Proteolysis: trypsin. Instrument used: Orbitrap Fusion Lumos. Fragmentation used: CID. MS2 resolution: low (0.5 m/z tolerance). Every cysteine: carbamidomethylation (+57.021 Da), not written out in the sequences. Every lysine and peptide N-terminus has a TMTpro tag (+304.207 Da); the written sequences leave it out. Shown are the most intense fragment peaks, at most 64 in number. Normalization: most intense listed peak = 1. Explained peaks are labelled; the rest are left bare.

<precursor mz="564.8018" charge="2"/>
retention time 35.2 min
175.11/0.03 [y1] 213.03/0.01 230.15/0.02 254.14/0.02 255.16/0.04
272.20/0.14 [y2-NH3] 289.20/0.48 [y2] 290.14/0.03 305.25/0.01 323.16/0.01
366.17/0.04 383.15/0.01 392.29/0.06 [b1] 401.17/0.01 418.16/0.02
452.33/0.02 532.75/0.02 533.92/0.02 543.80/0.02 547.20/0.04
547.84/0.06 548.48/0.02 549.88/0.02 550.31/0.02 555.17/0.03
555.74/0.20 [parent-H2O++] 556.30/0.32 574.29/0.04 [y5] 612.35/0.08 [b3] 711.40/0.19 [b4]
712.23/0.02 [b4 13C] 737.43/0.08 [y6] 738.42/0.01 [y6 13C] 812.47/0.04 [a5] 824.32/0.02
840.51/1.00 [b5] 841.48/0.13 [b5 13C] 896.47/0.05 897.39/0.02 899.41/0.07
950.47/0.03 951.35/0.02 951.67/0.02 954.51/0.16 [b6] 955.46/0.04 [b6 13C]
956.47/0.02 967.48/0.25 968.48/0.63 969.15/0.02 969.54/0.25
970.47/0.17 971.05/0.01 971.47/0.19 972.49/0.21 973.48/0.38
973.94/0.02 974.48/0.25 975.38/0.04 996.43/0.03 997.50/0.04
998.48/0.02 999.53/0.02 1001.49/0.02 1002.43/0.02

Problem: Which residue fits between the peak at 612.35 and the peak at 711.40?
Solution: The spacing of 99.05 matches valine (V), whose residue mass is 99.07.

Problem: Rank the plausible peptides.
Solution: SYGVENR (very high)

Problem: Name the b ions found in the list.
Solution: b1, b3, b4, b5 and b6.

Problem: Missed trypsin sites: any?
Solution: No missed sites.

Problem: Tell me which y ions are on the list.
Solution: y1, y2, y5 and y6.

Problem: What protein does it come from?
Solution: Retinoic acid-induced protein 3 (GPRC5A, Q8NFJ5), residues 292 to 298.